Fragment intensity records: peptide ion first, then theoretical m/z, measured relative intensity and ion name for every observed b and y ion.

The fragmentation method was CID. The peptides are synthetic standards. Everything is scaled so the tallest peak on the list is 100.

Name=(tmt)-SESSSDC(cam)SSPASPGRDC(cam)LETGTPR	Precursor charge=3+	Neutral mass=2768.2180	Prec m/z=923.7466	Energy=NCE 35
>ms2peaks
272.172   3 "y2+"
446.245   11 "b2+"
531.289   24 "y5+"
533.277   5 "b3+"
602.791   3 "y10++"
620.309   5 "b4+"
660.331   3 "y6+"
679.828   5 "y12++"
707.341   5 "b5+"
723.344   8 "y13++"
758.862   3 "y14++"
773.415   3 "y7+"
807.389   14 "y15++"
822.368   86 "b6+"
850.905   8 "y16++"
861.384   38 "b15++"
894.421   19 "y17++"
933.446   100 "y8+"
974.436   81 "y18++"
982.398   5 "b7+"
998.912   5 "b17++"
1031.949   11 "y19++"
1048.473   14 "y9+"
1055.454   3 "b18++"
1069.431   8 "b8+"
1119.976   30 "b19++"
1156.463   14 "b9+"
1162.498   22 "y22++"
1199.010   3 "b21++"
1227.019   5 "y23++"
1249.534   8 "b22++"
1253.515   3 "b10+"
1261.595   11 "y11+"
1298.060   16 "b23++"
1324.552   8 "b11+"
1411.584   14 "b12+"
1565.659   3 "b14+"

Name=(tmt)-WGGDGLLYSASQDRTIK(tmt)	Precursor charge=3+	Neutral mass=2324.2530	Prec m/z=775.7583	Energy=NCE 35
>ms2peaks
373.758   39 "y4++"
376.276   15 "y1+"
416.250   8 "b1+"
473.271   3 "b2+"
489.360   8 "y2+"
530.292   3 "b3+"
538.817   2 "y7++"
574.335   3 "y8++"
590.407   11 "y3+"
617.851   6 "y9++"
645.319   48 "b4+"
699.383   8 "y10++"
702.341   7 "b5+"
746.509   7 "y4+"
755.925   9 "y11++"
812.467   2 "y12++"
815.425   14 "b6+"
840.978   100 "y13++"
861.536   1 "y5+"
868.434   6 "b14++"
898.491   5 "y14++"
918.958   4 "b15++"
927.002   4 "y15++"
928.509   18 "b7+"
955.513   42 "y16++"
975.500   9 "b16++"
989.594   2 "y6+"
1076.626   19 "y7+"
1091.572   7 "b8+"
1147.663   1 "y8+"
1178.604   2 "b9+"
1234.695   5 "y9+"
1249.641   2 "b10+"
1336.673   1 "b11+"
1397.759   2 "y10+"
1464.732   1 "b12+"
1579.759   11 "b13+"

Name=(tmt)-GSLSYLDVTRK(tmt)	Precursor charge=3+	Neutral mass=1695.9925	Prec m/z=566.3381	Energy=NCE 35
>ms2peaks
266.692   1 "y2++"
287.192   1 "b1+"
317.216   2 "y3++"
366.750   100 "y4++"
374.224   3 "b2+"
376.276   17 "y1+"
424.264   4 "y5++"
480.806   2 "y6++"
487.308   5 "b3+"
532.377   1 "y2+"
574.340   11 "b4+"
605.853   4 "y8++"
633.424   1 "y3+"
661.369   9 "b10++"
662.395   6 "y9++"
705.911   3 "y10++"
732.493   2 "y4+"
737.403   17 "b5+"
847.520   1 "y5+"
850.487   6 "b6+"
965.514   54 "b7+"
1064.583   2 "b8+"

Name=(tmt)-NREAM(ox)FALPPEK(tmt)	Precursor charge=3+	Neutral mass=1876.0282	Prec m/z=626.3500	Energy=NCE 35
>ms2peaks
301.689   14 "y3++"
315.182   2 "b3++"
350.701   80 "b4++"
376.276   16 "y1+"
406.758   2 "y5++"
424.218   1 "b5++"
497.753   4 "b6++"
505.318   10 "y2+"
533.271   37 "b7++"
589.328   5 "y8++"
589.813   100 "b8++"
602.371   34 "y3+"
638.339   8 "b9++"
686.866   1 "b10++"
689.368   1 "y10++"
699.424   83 "y4+"
700.394   17 "b4+"
751.387   7 "b11++"
767.418   2 "y11++"
812.508   6 "y5+"
883.545   1 "y6+"
1065.535   4 "b7+"
1177.649   1 "y8+"
1178.619   29 "b8+"

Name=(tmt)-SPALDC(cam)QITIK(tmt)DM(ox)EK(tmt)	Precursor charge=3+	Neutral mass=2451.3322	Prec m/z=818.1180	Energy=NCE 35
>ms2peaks
317.202   20 "b1+"
376.276   14 "y1+"
414.255   1 "b2+"
485.292   8 "b3+"
505.318   4 "y2+"
562.823   4 "y5++"
598.376   11 "b4+"
619.365   4 "y6++"
652.354   20 "y3+"
669.889   11 "y7++"
713.403   55 "b5+"
726.431   4 "y8++"
767.381   16 "y4+"
843.487   27 "b11++"
870.475   47 "y10++"
873.434   5 "b6+"
901.000   100 "b12++"
927.989   5 "y11++"
974.518   4 "b13++"
984.531   5 "y12++"
1001.492   10 "b7+"
1020.049   3 "y13++"
1039.039   12 "b14++"
1068.576   60 "y14++"
1114.576   9 "b8+"
1124.639   7 "y5+"
1215.624   5 "b9+"
1237.723   2 "y6+"
1328.708   3 "b10+"
1338.770   4 "y7+"

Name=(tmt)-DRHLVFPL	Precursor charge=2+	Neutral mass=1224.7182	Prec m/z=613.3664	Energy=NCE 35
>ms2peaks
229.155   44 "y2+"
345.197   14 "b1+"
376.223   38 "y3+"
425.758   57 "b5++"
441.271   2 "y7++"
499.293   100 "b6++"
501.298   9 "b2+"
547.819   49 "b7++"
638.357   3 "b3+"
725.434   5 "y6+"
751.441   8 "b4+"
850.510   45 "b5+"
881.536   17 "y7+"
997.578   64 "b6+"

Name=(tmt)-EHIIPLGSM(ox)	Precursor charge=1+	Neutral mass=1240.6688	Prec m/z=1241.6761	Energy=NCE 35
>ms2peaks
359.213   3 "b1+"
496.272   17 "b2+"
520.244   4 "y5+"
609.356   38 "b3+"
633.328   2 "y6+"
722.440   100 "b4+"
819.493   4 "b5+"
883.471   5 "y8+"
932.577   13 "b6+"
989.598   7 "b7+"
1076.630   7 "b8+"

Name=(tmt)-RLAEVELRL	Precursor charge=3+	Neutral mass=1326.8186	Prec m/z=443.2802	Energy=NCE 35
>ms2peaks
288.203   25 "y2+"
350.221   31 "b4++"
399.755   69 "b5++"
401.287   50 "y3+"
415.243   38 "y7++"
464.277   100 "b6++"
520.819   19 "b7++"
530.330   19 "y4+"
629.398   19 "y5+"